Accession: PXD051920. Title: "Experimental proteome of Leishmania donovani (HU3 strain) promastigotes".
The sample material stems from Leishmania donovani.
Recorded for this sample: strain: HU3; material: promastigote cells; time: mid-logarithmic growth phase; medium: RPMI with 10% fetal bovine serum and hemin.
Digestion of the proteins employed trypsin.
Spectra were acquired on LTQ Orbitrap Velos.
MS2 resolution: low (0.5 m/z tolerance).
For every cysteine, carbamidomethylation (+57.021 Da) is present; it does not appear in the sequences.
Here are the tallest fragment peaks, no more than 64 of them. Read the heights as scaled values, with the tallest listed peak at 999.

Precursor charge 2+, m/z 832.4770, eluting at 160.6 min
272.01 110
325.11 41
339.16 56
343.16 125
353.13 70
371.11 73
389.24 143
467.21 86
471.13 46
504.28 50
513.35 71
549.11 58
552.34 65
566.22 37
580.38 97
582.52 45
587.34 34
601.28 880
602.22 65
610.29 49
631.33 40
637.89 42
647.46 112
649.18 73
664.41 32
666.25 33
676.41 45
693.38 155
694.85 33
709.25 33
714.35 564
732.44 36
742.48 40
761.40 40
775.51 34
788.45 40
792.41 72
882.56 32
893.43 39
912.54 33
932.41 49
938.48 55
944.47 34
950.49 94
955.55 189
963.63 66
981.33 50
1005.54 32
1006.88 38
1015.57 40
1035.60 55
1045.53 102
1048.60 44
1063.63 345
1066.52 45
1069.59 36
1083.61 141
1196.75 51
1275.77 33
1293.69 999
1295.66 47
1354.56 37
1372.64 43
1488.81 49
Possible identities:
- VN[Deamidated]GVPLQQILPDTLR [good, 95%]
Elemental formula: C74H126N20O23
Precursor mass error: +5.4 ppm
Explained intensity: 68%
Bonds covered: 9 of 14
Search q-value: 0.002
Precursor neutral mass: 1662.939 Da
Annotated peaks:
272.01 110 b3
325.11 41 ?
339.16 56 ?
343.16 125 a4
353.13 70 b4-H2O
371.11 73 b4
389.24 143 y3
467.21 86 ?
471.13 46 ?
504.28 50 y4
513.35 71 ?
549.11 58 ?
552.34 65 ?
566.22 37 ?
580.38 97 ?
582.52 45 ?
587.34 34 ?
601.28 880 y5
602.22 65 y5 isotope
610.29 49 ?
631.33 40 ?
637.89 42 ?
647.46 112 y11 2+
649.18 73 ?
664.41 32 ?
666.25 33 ?
676.41 45 ?
693.38 155 ?
694.85 33 ?
709.25 33 b7
714.35 564 y6
732.44 36 ?
742.48 40 ?
761.40 40 ?
775.51 34 ?
788.45 40 ?
792.41 72 ?
882.56 32 ?
893.43 39 ?
912.54 33 ?
932.41 49 b9-H2O
938.48 55 y8-NH3
944.47 34 ?
950.49 94 b9
955.55 189 y8
963.63 66 ?
981.33 50 ?
1005.54 32 ?
1006.88 38 ?
1015.57 40 ?
1035.60 55 a10
1045.53 102 b10-H2O
1048.60 44 ?
1063.63 345 b10
1066.52 45 y9-NH3
1069.59 36 ?
1083.61 141 y9
1196.75 51 y10
1275.77 33 ?
1293.69 999 y11
1295.66 47 ?
1354.56 37 ?
1372.64 43 ?
1488.81 49 ?